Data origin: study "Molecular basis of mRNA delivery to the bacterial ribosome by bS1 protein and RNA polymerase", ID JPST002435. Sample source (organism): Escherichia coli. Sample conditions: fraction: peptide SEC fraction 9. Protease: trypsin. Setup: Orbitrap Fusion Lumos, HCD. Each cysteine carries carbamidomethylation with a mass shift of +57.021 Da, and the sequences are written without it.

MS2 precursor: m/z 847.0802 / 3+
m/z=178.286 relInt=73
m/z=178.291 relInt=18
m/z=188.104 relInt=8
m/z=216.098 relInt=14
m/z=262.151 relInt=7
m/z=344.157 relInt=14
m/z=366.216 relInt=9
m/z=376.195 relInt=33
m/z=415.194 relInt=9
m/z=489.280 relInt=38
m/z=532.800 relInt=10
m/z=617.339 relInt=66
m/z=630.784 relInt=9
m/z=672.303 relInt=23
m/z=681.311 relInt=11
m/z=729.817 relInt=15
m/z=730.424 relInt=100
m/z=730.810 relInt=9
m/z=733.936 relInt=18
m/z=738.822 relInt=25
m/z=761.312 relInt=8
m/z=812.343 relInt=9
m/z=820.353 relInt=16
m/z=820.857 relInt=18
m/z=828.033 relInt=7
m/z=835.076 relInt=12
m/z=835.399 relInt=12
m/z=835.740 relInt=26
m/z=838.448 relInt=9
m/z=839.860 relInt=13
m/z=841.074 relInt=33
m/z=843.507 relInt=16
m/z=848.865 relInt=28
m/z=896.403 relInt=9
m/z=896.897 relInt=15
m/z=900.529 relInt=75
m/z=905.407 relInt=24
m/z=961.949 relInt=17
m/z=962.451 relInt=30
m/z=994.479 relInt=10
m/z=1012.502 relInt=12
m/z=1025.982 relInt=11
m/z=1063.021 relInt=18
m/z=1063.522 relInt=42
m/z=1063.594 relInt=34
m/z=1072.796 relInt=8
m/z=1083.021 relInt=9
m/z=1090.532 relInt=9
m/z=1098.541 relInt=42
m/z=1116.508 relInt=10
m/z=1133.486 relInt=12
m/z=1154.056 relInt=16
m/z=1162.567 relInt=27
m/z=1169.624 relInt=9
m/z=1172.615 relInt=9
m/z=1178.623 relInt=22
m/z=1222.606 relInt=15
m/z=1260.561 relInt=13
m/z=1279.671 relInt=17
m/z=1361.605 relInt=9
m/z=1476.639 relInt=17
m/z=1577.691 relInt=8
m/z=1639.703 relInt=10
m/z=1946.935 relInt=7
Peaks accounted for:
a2: 188.104
b2: 216.098
y2: 262.151
b3: 344.157
y3: 376.195
b4: 415.194
y4: 489.280
y5: 617.339
b12++: 630.784
b13-H2O++: 672.303
b13++: 681.311
b14-H2O++: 729.817
y6: 730.424
b14++: 738.822
b15++: 820.353
b15++ iso1: 820.857
b16-H2O++: 839.860
p-H2O+++: 841.074
y7: 843.507
b16++: 848.865
b17-H2O++: 896.403
b17-NH3++: 896.897
y8: 900.529
b17++: 905.407
b18++: 961.949
b18++ iso1: 962.451
y18++: 1012.502
b19++: 1025.982
y19++: 1063.021
y19++ iso1: 1063.522
y9: 1063.594
y20++: 1098.541
b10: 1116.508
y21-NH3++: 1154.056
y21++: 1162.567
y10: 1178.623
b12: 1260.561
y11: 1279.671
b13: 1361.605
b14: 1476.639
b15: 1639.703
Peptide candidates: {"NTQATNRNTDGSTDYGILQINSR": "99%"}
Calculated mass: 2538.2059 Da | Precursor error: +5.1 ppm | Explained intensity: 75% | Bond coverage: 15 of 22 | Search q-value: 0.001 | Source protein: Lysozyme C (LYZ, P00698) | Residues: 57-79 | Taxon: Gallus gallus | Neutral mass: 2538.219 Da | Termini: one end was not made by the enzyme